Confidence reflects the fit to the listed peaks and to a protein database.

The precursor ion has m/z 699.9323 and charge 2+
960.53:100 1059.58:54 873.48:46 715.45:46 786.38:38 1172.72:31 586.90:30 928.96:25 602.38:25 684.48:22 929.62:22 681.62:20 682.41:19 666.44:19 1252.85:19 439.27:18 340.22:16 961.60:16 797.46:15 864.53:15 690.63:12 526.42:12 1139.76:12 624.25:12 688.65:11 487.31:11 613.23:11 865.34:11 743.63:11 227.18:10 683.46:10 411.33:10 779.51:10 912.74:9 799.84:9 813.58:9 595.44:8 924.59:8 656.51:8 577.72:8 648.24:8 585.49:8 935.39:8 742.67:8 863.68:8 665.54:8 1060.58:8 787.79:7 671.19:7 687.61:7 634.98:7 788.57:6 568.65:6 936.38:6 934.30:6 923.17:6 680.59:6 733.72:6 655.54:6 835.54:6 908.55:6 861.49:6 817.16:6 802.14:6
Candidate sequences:
1) LLIVSSAIDNLLK, probability 0.99
Precursor error: +0.5 ppm | Cleavages seen: 10 of 12 | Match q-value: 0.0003 | Measured neutral mass: 1397.850 Da | Order taken from the database: N10-L11
What each peak is:
227.18 b2
340.22 b3
411.33 a4
439.27 b4
487.31 y4
526.42 b5
586.90 y11 2+
595.44 b6-H2O
602.38 y5
666.44 b7-H2O
684.48 b7
715.45 y6
779.51 b8-H2O
786.38 y7
797.46 b8
873.48 y8
960.53 y9
961.60 y9 13C
1059.58 y10
1060.58 y10 13C
1139.76 b11
1172.72 y11
1252.85 b12

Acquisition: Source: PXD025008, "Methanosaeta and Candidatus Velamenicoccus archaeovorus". Experimental condition: run type: fraction series; organism: Methanosaeta and Candidatus Velamenicoccus archaeovorus (enrichment culture); material: cells; medium: methanogenic medium with limonene as carbon source; fraction: gel slice 10. Protein cleavage by trypsin. MS/MS on LTQ Orbitrap Velos, fragmentation by CID. Fragment masses are of low resolution, good to about 0.5 m/z.